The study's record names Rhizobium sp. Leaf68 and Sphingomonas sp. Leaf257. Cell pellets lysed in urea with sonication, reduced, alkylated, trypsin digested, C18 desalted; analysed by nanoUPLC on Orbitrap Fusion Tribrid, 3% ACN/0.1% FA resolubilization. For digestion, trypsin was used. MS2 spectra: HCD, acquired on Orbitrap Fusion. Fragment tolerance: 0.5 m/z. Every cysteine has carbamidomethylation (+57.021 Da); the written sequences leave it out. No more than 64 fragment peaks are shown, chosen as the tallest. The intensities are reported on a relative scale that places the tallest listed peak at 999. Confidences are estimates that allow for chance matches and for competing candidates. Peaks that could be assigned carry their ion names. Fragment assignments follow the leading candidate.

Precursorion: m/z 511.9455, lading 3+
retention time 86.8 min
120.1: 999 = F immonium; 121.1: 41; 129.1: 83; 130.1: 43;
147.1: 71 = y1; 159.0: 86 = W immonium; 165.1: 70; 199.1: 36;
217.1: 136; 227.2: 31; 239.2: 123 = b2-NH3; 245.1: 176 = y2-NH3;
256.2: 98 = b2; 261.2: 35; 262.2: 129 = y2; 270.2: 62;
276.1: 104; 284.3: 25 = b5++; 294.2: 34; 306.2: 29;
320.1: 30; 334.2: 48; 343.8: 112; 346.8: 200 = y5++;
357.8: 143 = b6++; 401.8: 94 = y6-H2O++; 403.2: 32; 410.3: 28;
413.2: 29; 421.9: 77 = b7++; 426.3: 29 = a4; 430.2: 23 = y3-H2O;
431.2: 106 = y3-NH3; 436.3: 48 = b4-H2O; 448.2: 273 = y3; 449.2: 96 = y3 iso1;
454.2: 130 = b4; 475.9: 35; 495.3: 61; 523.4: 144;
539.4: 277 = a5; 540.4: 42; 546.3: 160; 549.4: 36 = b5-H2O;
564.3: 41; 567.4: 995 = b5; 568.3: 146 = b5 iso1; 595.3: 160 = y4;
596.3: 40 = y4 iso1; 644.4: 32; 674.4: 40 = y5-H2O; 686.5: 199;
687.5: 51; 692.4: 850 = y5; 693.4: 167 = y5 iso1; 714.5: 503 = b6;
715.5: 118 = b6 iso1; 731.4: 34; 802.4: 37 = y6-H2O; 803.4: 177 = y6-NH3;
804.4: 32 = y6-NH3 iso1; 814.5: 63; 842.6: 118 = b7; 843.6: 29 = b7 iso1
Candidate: VRPTLFQPFWDK (99%)
Modifications: none
Theoretical neutral mass: 1532.8140 Da
Mass error: +0.4 ppm
Explained intensity: 78%
Bonds covered: 9 of 11
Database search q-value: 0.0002
Protein: 3-demethoxyubiquinol 3-hydroxylase (coq7, A0A147HU55)
Location: 73-84
Neutral mass: 1532.815 Da
Residues the ladder does not order: V1-R2, P3-T4